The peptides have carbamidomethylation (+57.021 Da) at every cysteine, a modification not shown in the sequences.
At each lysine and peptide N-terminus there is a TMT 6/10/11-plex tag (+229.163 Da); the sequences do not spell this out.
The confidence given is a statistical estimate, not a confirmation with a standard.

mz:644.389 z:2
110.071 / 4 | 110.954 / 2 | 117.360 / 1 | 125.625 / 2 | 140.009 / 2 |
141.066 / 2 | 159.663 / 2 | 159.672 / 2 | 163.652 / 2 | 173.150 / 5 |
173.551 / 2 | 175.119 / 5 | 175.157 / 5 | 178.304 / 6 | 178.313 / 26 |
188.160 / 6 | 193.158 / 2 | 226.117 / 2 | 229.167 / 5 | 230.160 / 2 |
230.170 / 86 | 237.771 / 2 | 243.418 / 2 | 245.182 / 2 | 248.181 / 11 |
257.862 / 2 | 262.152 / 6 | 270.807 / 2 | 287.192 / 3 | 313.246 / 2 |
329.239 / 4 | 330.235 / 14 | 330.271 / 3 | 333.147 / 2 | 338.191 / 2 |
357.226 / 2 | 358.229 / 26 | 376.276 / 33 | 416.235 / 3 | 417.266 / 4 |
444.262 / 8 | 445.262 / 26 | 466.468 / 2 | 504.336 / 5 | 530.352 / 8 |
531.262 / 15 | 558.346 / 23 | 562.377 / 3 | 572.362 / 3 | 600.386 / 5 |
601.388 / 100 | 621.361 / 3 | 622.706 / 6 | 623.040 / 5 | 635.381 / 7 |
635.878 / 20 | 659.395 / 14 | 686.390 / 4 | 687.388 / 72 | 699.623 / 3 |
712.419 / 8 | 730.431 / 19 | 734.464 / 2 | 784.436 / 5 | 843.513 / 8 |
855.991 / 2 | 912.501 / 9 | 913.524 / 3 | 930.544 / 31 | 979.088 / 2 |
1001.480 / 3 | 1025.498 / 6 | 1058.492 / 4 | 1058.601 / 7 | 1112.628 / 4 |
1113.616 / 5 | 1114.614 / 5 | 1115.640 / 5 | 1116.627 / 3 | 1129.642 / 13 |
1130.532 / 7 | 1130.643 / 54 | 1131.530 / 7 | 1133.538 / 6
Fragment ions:
y1 +K	376.276
y2 +Q	504.336
y3 +P	601.388
y4 +E	730.431
y5 +L	843.513
y6 +S	930.544
b1 +Q	358.229
b2 +S	445.262
b3 +L	558.346
b4 +E	687.388
b5 +P	784.436
b6 +Q	912.501
y4-H2O	712.419
y6-NH3	913.524
a1	330.235
a2	417.266
a3	530.352
a4	659.395
precursor-H2O(2+)	635.381
precursor-NH3(2+)	635.878
internal PQ	226.117
whole tag	230.170
Potential peptides:
1. QSLEPQK, 99%
Modifications: only the fixed ones
Formula: C51[13C]8H100N12[15N]2O17
Theoretical neutral mass: 1286.7600 Da
Intensity explained: 62%
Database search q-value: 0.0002
Observed mass: 1286.763 Da
Residues whose order the peaks leave open: none

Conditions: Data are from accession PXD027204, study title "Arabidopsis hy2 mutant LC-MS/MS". Species: Arabidopsis thaliana. Conditions of this sample: strain: Col-4; material: seedlings; genotype: wild type; medium: half-strength Murashige and Skoog, 1% sucrose, agar; fraction: 5. Protease used: trypsin. MS2 spectra: HCD, acquired on Orbitrap Fusion Lumos.